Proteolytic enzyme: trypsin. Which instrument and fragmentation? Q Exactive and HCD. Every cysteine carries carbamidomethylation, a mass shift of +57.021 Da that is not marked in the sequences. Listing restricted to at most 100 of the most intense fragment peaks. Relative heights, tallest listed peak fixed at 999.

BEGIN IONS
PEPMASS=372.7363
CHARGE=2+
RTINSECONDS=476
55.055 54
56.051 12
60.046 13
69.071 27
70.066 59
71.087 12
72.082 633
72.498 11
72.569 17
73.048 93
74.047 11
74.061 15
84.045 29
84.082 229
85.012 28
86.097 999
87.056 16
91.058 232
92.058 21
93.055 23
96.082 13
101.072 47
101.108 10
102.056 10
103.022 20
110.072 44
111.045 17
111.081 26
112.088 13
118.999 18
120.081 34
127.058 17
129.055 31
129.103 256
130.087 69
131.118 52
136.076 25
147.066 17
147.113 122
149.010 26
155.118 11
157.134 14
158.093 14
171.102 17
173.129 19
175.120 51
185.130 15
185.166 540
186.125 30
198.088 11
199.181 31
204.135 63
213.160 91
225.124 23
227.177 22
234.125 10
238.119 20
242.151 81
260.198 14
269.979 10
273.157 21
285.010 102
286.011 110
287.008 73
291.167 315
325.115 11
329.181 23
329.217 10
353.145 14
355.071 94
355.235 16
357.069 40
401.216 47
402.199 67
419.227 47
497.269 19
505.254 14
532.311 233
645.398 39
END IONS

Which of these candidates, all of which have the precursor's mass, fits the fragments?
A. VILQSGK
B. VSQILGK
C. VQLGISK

VILQSGK, choice A. Series b and y, matched ions: 7 for A, 3 for B and 2 for C.

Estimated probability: 99%
Assignments: 60.046 is S immonium, 72.082 is V immonium, 84.045 is Q-17 immonium, 84.082 is K-17 immonium, 86.097 is L/I immonium, 101.072 is Q immonium, 101.108 is K immonium, 129.103 is y(1)-18, 130.087 is y(1)-17, 147.113 is y(1), 185.166 is a(2), 186.125 is y(2)-18, 199.181 is int IL-28, 204.135 is y(2), 213.160 is b(2), 227.177 is int IL, 242.151 is int LQ, 273.157 is y(3)-18, 291.167 is y(3), 329.181 is int LQS, 355.235 is int ILQ, 401.216 is y(4)-18, 402.199 is y(4)-17, 419.227 is y(4), 532.311 is y(5), 645.398 is y(6)